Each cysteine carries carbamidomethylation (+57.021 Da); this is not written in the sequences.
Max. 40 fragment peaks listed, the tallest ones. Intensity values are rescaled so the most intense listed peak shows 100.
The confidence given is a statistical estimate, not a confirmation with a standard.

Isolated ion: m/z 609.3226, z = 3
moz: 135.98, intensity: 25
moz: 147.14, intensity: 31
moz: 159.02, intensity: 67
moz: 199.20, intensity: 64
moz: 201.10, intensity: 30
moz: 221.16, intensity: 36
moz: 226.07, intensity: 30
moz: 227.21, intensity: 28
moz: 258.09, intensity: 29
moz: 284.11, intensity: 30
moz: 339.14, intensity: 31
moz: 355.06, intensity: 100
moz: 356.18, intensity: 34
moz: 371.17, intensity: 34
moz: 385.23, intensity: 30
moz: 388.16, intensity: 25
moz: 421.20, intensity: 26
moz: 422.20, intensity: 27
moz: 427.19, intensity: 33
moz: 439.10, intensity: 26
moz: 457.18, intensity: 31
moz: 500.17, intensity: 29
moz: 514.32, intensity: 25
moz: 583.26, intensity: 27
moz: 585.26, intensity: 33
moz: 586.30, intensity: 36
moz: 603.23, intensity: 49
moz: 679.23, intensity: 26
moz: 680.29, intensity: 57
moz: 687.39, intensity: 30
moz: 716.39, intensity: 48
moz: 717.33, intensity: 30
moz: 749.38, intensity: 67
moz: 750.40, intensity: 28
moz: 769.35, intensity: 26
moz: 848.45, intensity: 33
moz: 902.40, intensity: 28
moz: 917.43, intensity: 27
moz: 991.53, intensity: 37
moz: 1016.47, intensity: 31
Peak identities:
  147.14 y1+ +K
  603.23 y5+
  716.39 y6+ +L
  902.40 y7+ +W
  1016.47 y8+ +N
  583.26 b5+
  586.30 y5-NH3+
  226.07 b2-NH3+
  339.14 b3-NH3+
  680.29 b6-NH3+
  679.23 y11++ or b6-H2O+
  159.02 immonium W
Possible identities:
  QNILNNINWLQEQAK - confident, 99%
PTMs: none | Chemical formula: C80H128N24O25 | Theoretical neutral mass: 1824.9482 Da | Share of listed intensity explained: 32% | From protein: Peptidase C14, caspase catalytic subunit p20 (Tery_1841, Q114H7) | Position in protein: 1082-1096 | Taxon: Trichodesmium erythraeum | Order not fixed by the main ion series: Q1-N5, N6-I7, Q11-A14

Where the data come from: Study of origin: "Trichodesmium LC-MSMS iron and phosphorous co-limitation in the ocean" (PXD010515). The sample analysed here came from Trichodesmium erythraeum IMS101. Sample details: strain: IMS101. Digestion: trypsin. Data acquired on Orbitrap Fusion. Fragment masses are of low resolution, good to about 0.5 m/z.